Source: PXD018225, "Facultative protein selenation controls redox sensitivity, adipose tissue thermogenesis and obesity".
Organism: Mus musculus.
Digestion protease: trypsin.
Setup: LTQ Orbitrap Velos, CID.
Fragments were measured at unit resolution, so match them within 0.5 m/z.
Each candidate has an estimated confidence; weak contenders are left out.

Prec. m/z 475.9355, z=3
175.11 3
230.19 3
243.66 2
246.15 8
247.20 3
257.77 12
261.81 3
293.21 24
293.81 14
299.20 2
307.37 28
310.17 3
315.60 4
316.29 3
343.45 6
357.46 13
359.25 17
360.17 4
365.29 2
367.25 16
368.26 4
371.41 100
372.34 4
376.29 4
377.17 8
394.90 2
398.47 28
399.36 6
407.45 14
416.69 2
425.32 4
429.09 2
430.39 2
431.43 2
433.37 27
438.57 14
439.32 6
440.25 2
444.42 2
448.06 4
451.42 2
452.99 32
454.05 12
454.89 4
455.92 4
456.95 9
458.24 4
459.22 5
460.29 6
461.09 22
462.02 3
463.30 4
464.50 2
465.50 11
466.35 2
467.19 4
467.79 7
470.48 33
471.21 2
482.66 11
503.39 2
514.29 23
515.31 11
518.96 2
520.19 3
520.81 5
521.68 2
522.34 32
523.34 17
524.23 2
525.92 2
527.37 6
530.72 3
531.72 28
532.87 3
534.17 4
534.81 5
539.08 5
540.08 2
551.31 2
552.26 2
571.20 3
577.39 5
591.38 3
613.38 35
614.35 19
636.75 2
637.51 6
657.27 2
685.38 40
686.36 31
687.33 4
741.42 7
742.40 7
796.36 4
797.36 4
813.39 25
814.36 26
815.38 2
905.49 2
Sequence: (tmt)-HFVQYYLAR 0.99
Modified residues: a TMT 6/10/11-plex tag on the N-terminus
Monoisotopic mass: 1424.7768 Da
Precursor error: +5.5 ppm
Share of listed intensity explained: 42%
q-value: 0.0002
Organism: Mus musculus
Observed mass: 1424.785 Da
Labelled peaks: 175.11 (y1); 246.15 (y2); 257.77 (b2^2); 261.81 (y4^2); 307.37 (b3^2); 359.25 (y3); 360.17 (y3 13C); 367.25 (b1); 368.26 (b1 13C); 371.41 (b4^2); 407.45 (y6^2); 452.99 (b5^2); 456.95 (y7^2); 514.29 (b2); 522.34 (y4); 613.38 (b3); 685.38 (y5); 741.42 (b4); 813.39 (y6)